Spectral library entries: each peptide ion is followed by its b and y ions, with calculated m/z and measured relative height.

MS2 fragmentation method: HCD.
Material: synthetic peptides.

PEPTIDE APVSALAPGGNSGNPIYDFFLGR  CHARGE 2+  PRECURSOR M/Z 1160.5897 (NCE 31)
169.097;9 b2
175.119;8 y1
232.140;12 y2
268.166;11 b3
345.224;5 y3
355.198;29 b4
426.235;28 b5
492.293;7 y4
539.319;63 b6
610.356;42 b7
639.361;31 y5
754.388;11 y6
855.915;36 y16(2+)
891.434;9 y17(2+)
917.452;10 y7
1127.588;24 y9
1241.631;3 y10
1298.653;5 y11
1385.685;3 y12
1499.728;3 y13
1613.771;7 y15
1710.823;100 y16
1781.861;17 y17
1894.945;6 y18

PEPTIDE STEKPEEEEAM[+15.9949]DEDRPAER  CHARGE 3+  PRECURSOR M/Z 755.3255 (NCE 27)
189.087;4 b2
314.680;6 y5(2+)
318.130;5 b3
436.715;7 y7(2+)
446.225;5 b4
796.828;4 y13(2+)
861.350;4 y14(2+)
909.876;100 y15(2+)
973.923;4 y16(2+)
1038.445;6 y17(2+)

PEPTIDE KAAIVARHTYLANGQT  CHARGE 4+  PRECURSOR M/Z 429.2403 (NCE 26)
120.066;98 y1
200.139;3 b2
248.124;1 y2
271.176;3 b3
283.180;2 b8(3+)
316.863;8 b9(3+)
371.217;25 b10(3+)
384.261;7 b4
408.912;30 b11(3+)
424.267;22 b8(2+)
432.591;32 b12(3+)
470.605;44 b13(3+)
474.791;44 b9(2+)
483.329;3 b5
489.612;100 b14(3+)
532.299;3 b15(3+)
556.322;87 b10(2+)
612.864;64 b11(2+)
648.383;70 b12(2+)
705.404;20 b13(2+)
733.915;25 b14(2+)

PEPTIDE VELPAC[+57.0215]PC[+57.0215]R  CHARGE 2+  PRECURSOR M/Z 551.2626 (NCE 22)
175.119;1 y1
229.118;61 b2
342.202;27 b3
380.665;61 y6(2+)
432.202;7 y3
437.207;59 y7(2+)
439.255;1 b4
501.728;1 y8(2+)
510.292;1 b5
592.233;5 y4
663.270;4 y5
670.323;3 b6
760.323;100 y6
873.407;20 y7
1002.450;2 y8

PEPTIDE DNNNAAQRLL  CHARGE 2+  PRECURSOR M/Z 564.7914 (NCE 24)
132.102;9 y1
230.077;35 b2
245.186;22 y2
344.120;11 b3
393.235;1 y7(2+)
401.287;51 y3
442.702;53 b8(2+)
450.257;22 y8(2+)
458.163;21 b4
499.244;34 b9(2+)
507.278;4 y9(2+)
529.200;40 b5
529.346;53 y4
600.237;6 b6
600.383;100 y5
671.420;52 y6
728.296;6 b7
785.463;32 y7
884.397;19 b8
899.506;18 y8
997.481;5 b9

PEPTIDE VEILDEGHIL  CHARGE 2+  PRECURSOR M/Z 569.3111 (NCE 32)
132.102;100 y1
229.118;93 b2
342.202;17 b3
382.245;11 y3
439.266;8 y4
568.309;22 y5
683.336;40 y6
796.420;50 y7
909.504;56 y8
1038.547;9 y9

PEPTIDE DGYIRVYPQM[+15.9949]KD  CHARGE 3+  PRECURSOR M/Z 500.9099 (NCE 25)
134.045;8 y1
173.056;15 b2
262.140;4 y2
303.156;7 b5(2+)
317.647;48 y5(2+)
336.119;12 b3
352.690;6 b6(2+)
399.179;7 y6(2+)
409.175;11 y3
434.222;6 b7(2+)
449.203;1 b4
482.748;1 b8(2+)
526.763;21 y8(2+)
537.234;6 y4
583.305;95 y9(2+)
605.304;11 b5
634.286;100 y5
664.837;45 y10(2+)
693.348;18 y11(2+)
704.373;31 b6
797.350;4 y6
867.436;11 b7
896.418;2 y7

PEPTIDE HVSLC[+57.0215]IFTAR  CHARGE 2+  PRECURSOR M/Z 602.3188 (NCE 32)
175.119;4 y1
237.135;46 b2
246.156;1 y2
324.167;3 b3
347.204;1 y3
437.251;1 b4
494.272;3 y4
597.281;1 b5
607.356;3 y5
710.365;1 b6
767.387;9 y6
880.471;8 y7
967.503;100 y8
1066.571;23 y9

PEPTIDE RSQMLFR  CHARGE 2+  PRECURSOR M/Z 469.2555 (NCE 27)
175.119;100 y1
308.665;7 b5(2+)
322.187;8 y2
372.199;10 b3
435.271;7 y3
503.239;29 b4
616.324;66 b5
694.370;15 y5
763.392;81 b6
781.403;63 y6

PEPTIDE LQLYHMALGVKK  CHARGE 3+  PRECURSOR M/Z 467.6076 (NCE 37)
147.113;78 y1
216.152;2 y4(2+)
242.150;100 b2
272.694;1 y5(2+)
275.208;84 y2
328.182;4 b5(2+)
355.234;13 b3
374.276;11 y3
431.298;49 y4
442.263;95 y8(2+)
514.273;3 b9(2+)
518.297;2 b4
523.794;26 y9(2+)
544.382;36 y5
580.336;13 y10(2+)
615.419;76 y6
644.366;3 y11(2+)
655.356;9 b5
746.459;90 y7
786.397;17 b6
857.434;6 b7
883.518;40 y8
1027.539;2 b9
1046.582;16 y9
1159.666;2 y10

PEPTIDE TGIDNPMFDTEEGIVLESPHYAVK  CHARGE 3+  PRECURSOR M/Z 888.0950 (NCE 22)
147.113;20 y1
159.076;6 b2
246.181;5 y2
272.160;12 b3
317.218;10 y3
401.216;6 y7(2+)
501.230;36 b5
522.280;15 y9(2+)
571.814;16 y10(2+)
714.393;22 y6
729.324;9 b7
785.909;7 y14(2+)
801.425;43 y7
836.433;10 y15(2+)
893.947;21 y16(2+)
930.468;50 y8
1043.552;36 y9
1081.527;100 y19(2+)
1138.549;25 y20(2+)
1142.620;25 y10
1196.062;27 y21(2+)
1258.586;18 b23(2+)
1407.573;21 b13
1520.657;9 b14

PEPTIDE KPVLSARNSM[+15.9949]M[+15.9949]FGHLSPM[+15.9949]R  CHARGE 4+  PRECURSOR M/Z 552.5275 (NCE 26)
175.119;2 y1
226.155;3 b2
310.165;1 y5(2+)
325.223;2 b3
378.695;2 y6(2+)
416.546;1 b11(3+)
419.207;5 y3
506.239;10 y4
530.262;14 b14(3+)
561.590;1 y14(3+)
567.957;5 b15(3+)
590.601;3 y15(3+)
596.968;3 b16(3+)
619.323;7 y5
624.315;1 b11(2+)
628.296;12 y16(3+)
661.318;15 y17(3+)
693.669;100 y18(3+)
726.360;5 b13(2+)
794.890;3 b14(2+)
813.404;2 y7
885.398;2 y15(2+)
941.940;2 y16(2+)